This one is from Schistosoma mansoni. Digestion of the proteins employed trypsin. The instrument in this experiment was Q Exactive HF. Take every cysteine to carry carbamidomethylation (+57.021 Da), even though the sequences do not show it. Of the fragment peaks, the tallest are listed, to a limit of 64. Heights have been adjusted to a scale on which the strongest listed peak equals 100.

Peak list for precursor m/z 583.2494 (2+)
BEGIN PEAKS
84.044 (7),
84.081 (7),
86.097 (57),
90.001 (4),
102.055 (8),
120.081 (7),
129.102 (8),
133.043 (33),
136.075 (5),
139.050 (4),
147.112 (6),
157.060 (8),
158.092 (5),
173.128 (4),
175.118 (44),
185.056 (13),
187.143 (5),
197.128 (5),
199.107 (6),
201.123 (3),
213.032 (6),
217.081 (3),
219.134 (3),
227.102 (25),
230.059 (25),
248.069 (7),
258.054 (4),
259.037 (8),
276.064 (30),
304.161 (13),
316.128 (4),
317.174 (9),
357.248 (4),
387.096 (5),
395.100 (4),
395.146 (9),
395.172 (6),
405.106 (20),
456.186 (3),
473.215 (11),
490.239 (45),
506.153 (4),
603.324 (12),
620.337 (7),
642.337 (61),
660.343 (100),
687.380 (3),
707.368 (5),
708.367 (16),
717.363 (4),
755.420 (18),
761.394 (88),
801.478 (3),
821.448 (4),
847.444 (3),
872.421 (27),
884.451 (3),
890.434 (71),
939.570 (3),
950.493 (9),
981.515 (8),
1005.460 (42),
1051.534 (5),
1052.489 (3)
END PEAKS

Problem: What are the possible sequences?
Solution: {"CDETGIWER": "confident"}

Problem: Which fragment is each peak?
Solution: 660.343 y5; 761.394 y6; 890.434 y7; 642.337 y5-H2O; 86.097 immonium L/I; 490.239 y3; 175.118 y1; 1005.460 y8; 133.043 a1; 276.064 b2; 872.421 y7-H2O; 405.106 b3; 304.161 y2; 603.324 y4; 473.215 y3-NH3; 102.055 immonium E; 84.044 immonium E-H2O; 248.069 a2; 158.092 y1-NH3; 387.096 b3-H2O; 506.153 b4; 258.054 b2-H2O; 316.128 int(WE)